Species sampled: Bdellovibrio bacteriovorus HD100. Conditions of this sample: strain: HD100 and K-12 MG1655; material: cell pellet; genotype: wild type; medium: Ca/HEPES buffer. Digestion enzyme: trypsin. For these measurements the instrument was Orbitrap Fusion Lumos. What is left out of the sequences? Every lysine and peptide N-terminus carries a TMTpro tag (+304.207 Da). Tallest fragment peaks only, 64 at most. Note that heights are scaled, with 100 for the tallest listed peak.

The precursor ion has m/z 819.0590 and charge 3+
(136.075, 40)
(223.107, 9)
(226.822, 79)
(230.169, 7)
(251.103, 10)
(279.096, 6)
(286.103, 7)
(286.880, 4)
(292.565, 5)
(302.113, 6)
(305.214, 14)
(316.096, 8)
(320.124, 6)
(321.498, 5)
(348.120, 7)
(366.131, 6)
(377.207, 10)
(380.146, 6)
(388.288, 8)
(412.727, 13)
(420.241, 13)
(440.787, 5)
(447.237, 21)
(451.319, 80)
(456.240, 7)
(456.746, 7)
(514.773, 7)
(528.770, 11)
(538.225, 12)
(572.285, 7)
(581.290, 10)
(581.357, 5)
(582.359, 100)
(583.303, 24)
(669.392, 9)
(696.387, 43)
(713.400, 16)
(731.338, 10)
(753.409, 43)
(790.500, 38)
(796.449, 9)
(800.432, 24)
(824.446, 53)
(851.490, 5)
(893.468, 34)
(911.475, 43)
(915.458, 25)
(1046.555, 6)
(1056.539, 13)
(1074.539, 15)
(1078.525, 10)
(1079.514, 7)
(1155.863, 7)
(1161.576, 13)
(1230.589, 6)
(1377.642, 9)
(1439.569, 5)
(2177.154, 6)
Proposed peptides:
1) DYLGASYSSEYDSMMK, confident
Mods: only the fixed ones; Error: -1.2 ppm; Explained intensity: 66%; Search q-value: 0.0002; Protein match: TolB protein (Bd0632, Q6MQ52); Residues: 264-279; Protein's organism: Bdellovibrio bacteriovorus
Assigned peaks: {"136.075": "immonium Y", "223.107": "internal-SY-CO", "251.103": "internal-SY", "279.096": "internal-YD", "305.214": "cleaved tag", "348.120": "internal-YDS-H2O", "366.131": "internal-YDS", "380.146": "internal-SEY", "420.241": "b1", "451.319": "y1", "582.359": "y2", "583.303": "b2", "696.387": "b3", "713.400": "y3", "753.409": "b4", "796.449": "a5", "800.432": "y4", "824.446": "b5", "893.468": "b6-H2O", "911.475": "b6", "915.458": "y5", "1056.539": "b7-H2O", "1074.539": "b7", "1078.525": "y6", "1161.576": "b8", "1230.589": "b9-H2O", "1377.642": "b10"}